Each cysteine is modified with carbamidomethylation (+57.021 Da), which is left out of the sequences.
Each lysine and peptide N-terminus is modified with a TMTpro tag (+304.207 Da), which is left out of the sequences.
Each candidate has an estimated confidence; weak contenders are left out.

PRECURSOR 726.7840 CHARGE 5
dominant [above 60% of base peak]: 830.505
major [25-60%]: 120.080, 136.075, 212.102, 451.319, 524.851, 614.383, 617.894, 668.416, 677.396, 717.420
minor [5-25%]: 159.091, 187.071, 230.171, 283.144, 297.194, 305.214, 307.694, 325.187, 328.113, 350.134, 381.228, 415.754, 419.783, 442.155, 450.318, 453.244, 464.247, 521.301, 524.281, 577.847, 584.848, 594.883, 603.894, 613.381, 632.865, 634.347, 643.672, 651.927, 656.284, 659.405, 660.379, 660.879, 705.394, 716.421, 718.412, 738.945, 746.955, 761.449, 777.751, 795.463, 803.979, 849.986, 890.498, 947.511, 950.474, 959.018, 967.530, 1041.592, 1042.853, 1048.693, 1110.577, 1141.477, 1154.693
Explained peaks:
451.319,y1
614.383,y2
307.694,y2^2
761.449,y3
381.228,y3^2
890.498,y4
947.511,y5
1110.577,y6
419.783,b2^2
1048.693,b4
524.851,b4^2
617.894,b5^2
668.416,b6^2
746.955,b7^2
803.979,b8^2
967.530,b11^2
659.405,b6-H2O^2
795.463,b8-NH3^2
959.018,b11-NH3^2
187.071,int. GE
212.102,int. NP
328.113,int. PDD
350.134,int. EYG
442.155,int. NPDD
656.284,int. PDDITN
120.080,imm. F
136.075,imm. Y
159.091,imm. W
305.214,cleaved tag
Candidate: TKPIWTR(cit)NPDDITNEEYGEFYK
Chance of being right: 85%
Molecular formula: C147[13C]21H252N32[15N]6O50
Calculated monoisotopic mass: 3628.8871 Da
Cleavages seen: 13 of 21
Organism: Homo sapiens
Measured neutral mass: 3628.884 Da

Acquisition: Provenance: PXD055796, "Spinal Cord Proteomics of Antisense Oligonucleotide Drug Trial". The sample analysed here came from Homo sapiens. Sample conditions: run type: fraction series; material: spinal cord tissue; extract: high-pH reversed-phase peptide fraction; fraction: 87. The digest was prepared with trypsin. Spectra were recorded on Orbitrap Astral using HCD fragmentation.